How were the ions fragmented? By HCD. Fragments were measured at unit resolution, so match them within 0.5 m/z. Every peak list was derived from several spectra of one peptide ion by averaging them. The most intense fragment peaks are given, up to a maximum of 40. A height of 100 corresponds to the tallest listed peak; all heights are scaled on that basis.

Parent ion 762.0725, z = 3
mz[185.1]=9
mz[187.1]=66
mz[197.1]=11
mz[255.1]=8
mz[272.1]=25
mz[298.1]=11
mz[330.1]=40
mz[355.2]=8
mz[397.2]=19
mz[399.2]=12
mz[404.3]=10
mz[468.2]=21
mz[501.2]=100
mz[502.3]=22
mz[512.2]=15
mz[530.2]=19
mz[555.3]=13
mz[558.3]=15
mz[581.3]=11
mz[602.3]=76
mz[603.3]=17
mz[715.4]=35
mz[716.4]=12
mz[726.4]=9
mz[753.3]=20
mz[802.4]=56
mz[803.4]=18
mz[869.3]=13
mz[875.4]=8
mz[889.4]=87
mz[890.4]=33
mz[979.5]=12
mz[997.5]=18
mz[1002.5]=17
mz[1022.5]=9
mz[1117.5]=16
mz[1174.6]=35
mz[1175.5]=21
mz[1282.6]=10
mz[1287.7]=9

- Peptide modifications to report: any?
  No modifications to list.

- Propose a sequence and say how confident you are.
  1. TLDLSPVEAALGDLSSLTPAASR 0.99

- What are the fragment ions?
  y(5): 501.2
y(9): 889.4
y(6): 602.3
a(2): 187.1
y(8): 802.4
b(3): 330.1
y(7): 715.4
y(12): 1174.6
y(9) M+1: 890.4
y(5) M+1: 502.3
y(12) M+1: 1175.5
b(5): 530.2
y(8) M+1: 803.4
b(10): 997.5
y(10): 1002.5
y(6) M+1: 603.3
y(11): 1117.5
b(5)-H2O: 512.2
y(7) M+1: 716.4
b(10)-H2O: 979.5
b(2)-H2O: 197.1
b(13): 1282.6
y(4): 404.3
b(7): 726.4
y(13): 1287.7

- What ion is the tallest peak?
  The peak at m/z 501.2 is assigned to y(5), which represents the last 5 residues (PAASR), charge 1+.